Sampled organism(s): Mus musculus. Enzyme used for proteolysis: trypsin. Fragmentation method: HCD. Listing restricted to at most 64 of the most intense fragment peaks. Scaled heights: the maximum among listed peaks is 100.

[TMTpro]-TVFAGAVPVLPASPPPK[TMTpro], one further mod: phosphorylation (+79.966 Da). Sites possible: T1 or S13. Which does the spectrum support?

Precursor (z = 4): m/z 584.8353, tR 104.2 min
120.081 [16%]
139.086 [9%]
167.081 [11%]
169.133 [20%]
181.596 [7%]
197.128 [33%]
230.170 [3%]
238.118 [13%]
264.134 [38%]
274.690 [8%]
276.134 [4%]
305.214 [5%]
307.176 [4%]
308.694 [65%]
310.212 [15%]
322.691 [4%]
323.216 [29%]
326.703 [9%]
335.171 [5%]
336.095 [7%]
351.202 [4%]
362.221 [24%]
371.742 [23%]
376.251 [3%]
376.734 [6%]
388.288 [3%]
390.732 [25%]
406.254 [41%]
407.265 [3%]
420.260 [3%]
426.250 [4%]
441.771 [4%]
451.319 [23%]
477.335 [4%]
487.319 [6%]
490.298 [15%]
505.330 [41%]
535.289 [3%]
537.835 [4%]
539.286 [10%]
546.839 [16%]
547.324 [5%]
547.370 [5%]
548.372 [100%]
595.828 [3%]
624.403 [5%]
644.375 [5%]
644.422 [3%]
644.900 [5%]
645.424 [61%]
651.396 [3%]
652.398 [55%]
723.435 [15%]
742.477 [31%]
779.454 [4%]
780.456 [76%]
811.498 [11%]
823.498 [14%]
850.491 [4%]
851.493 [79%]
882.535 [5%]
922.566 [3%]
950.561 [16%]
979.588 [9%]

The modification lies on S13, hence [TMTpro]-TVFAGAVPVLPAS[Phospho]PPPK[TMTpro]. b3 at 652.398, b5 at 780.456 and b6 at 851.493: consistent with S13, not with T1.

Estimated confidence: 0.99
Peak identities: 451.319 -> y1 +K[TMTpro], 548.372 -> y2 +P, 274.690 -> y2²⁺, 645.424 -> y3 +P, 323.216 -> y3²⁺, 742.477 -> y4 +P, 371.742 -> y4²⁺, 539.286 -> y7²⁺ +PAS[Phospho], 595.828 -> y8²⁺ +L, 505.330 -> b2 +[TMTpro]-TV, 652.398 -> b3 +F, 723.435 -> b4 +A, 780.456 -> b5 +G, 851.493 -> b6 +A, 950.561 -> b7 +V, 811.498 -> y5-H3PO4, 406.254 -> y5-H3PO4²⁺, 882.535 -> y6-H3PO4, 441.771 -> y6-H3PO4²⁺, 979.588 -> y7-H3PO4, 490.298 -> y7-H3PO4²⁺, 546.839 -> y8-H3PO4²⁺, 644.900 -> y10-H3PO4²⁺, 487.319 -> b2-H2O, 477.335 -> a2, 624.403 -> a3, 823.498 -> a6, 922.566 -> a7, 169.133 -> internal VP-CO, 197.128 -> internal VP, 276.134 -> internal FAG, 310.212 -> internal PVL, 336.095 -> internal PAS[Phospho], 407.265 -> internal PVLP, 120.081 -> immonium F, 305.214 -> whole tag